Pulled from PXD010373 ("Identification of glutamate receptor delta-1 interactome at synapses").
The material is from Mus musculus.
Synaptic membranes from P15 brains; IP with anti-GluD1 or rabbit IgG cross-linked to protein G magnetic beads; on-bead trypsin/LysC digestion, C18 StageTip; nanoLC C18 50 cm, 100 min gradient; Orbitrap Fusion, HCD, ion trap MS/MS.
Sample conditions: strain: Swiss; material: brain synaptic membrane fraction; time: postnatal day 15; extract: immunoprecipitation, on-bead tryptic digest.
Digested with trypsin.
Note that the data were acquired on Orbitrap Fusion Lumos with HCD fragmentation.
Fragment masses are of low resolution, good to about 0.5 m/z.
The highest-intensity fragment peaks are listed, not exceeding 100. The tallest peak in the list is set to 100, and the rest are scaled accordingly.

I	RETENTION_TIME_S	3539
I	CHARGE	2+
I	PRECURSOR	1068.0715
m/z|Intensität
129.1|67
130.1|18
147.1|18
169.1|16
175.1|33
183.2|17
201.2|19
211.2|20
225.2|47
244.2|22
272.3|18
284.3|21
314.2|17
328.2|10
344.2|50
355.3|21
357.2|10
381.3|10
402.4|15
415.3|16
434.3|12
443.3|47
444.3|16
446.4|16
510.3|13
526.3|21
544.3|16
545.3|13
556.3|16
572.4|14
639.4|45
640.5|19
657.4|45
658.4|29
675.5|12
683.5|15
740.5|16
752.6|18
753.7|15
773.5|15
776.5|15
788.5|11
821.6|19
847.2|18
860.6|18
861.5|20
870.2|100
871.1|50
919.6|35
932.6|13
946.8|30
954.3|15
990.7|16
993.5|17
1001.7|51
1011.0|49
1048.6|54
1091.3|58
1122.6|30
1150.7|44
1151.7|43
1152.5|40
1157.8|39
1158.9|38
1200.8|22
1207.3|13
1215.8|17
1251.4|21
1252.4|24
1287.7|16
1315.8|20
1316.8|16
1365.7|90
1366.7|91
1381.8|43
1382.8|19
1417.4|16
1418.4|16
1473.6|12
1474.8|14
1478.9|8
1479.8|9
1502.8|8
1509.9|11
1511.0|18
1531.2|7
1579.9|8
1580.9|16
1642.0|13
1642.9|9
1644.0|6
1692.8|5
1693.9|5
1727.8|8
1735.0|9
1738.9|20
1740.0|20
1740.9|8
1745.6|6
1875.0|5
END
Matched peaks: y1 +K (147.1); y2 +P (244.2); y4 +HE (510.3); y6 +MV (740.5); y12 (1365.7); y12++ (683.5); y13 +I (1478.9); y14 +T (1579.9); y15 +I (1692.8); y15++ (847.2); y18++ +LDV (1011.0); b3 +DLD (344.2); b4 +V (443.3); b5 +I (556.3); b6 +T (657.4); b17++ (946.8); y1-H2O (129.1); y3-H2O (355.3); b2-H2O (211.2); b6-H2O (639.4); b7-H2O (752.6); b14-NH3 (1509.9); b17-NH3 (1875.0); a2 (201.2); a4 (415.3); y17++ or b9 (954.3); b4 iso1 (444.3); b6-H2O iso1 (640.5); y12 iso1 (1366.7); y13 iso1 (1479.8); y15 iso1 (1693.9)
Best match: DLDVITIPSKDVVMVHEPK
Match confidence: firm
Error: -2.8 ppm; Matched intensity: 35%; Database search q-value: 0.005; Source protein: Kinesin-like protein KIF2A (Kif2a, P28740); Protein's organism: Mus musculus; Precursor neutral mass: 2134.128 Da